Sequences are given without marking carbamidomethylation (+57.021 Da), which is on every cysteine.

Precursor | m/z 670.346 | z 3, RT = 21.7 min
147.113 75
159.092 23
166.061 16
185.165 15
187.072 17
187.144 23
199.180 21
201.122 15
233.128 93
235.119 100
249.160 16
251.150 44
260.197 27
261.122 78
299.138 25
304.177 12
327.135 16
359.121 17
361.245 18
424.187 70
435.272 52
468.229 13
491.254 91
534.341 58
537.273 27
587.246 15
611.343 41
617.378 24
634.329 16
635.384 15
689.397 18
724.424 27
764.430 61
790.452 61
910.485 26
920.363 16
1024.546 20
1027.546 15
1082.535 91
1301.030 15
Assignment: YPYYIIGDPHTNLAMLK (50%); or YPYYILGDPHTNLAMLK (50%)
Mass alone cannot separate the I and L versions.
Neutral mass: 2008.016 Da
Identified fragments (first sequence):
147.113 y1
233.128 a2
235.119 PH internal
260.197 y2
261.122 b2
299.138 YY-CO internal
327.135 YY internal
424.187 b3
537.273 PYYI internal
587.246 b4
634.329 PHTNLA internal
689.397 y6
790.452 y7
910.485 y8-NH3
1024.546 y9
1082.535 b9

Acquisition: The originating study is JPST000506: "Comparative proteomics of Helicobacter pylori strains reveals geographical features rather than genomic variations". Conditions of this sample: organism: Helicobacter pylori. Protease: trypsin.